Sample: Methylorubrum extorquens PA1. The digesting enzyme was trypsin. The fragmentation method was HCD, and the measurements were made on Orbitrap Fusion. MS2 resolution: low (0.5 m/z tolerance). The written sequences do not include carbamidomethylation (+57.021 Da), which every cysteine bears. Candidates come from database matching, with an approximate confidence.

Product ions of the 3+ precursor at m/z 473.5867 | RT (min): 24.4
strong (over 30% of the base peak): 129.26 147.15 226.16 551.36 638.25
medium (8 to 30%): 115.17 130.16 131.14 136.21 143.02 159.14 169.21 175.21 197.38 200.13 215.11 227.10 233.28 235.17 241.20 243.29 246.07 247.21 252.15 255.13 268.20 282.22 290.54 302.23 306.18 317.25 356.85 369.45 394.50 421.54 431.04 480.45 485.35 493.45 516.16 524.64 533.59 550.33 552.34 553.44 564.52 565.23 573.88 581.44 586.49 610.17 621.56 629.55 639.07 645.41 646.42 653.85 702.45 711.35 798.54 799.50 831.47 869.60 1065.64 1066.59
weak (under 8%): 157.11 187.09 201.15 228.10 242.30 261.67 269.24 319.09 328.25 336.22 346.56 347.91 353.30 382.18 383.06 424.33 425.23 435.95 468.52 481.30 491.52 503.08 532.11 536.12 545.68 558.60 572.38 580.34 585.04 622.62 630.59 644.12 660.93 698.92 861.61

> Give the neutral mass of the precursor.
1417.738 Da = 3 × (m/z − 1.00728).

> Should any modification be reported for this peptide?
No, none.

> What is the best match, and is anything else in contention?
{"GAPKPVASCAYAVK": "very strong, 99%"}

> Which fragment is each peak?
m/z 147.15: y1
m/z 317.25: y3
m/z 159.14: y3^2
m/z 480.45: y4
m/z 551.36: y5
m/z 711.35: y6
m/z 798.54: y7
m/z 869.60: y8
m/z 1065.64: y10
m/z 533.59: y10^2
m/z 226.16: b3
m/z 550.33: b6
m/z 336.22: b4-18
m/z 302.23: b7-18^2
m/z 129.26: b2 or y1-18
m/z 136.21: imm. Y
m/z 481.30: y4 13C
m/z 552.34: y5 13C
m/z 1066.59: y10 13C

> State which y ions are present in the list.
y1, y3, y4, y5, y6, y7, y8 and y10.

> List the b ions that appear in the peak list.
b3 and b6.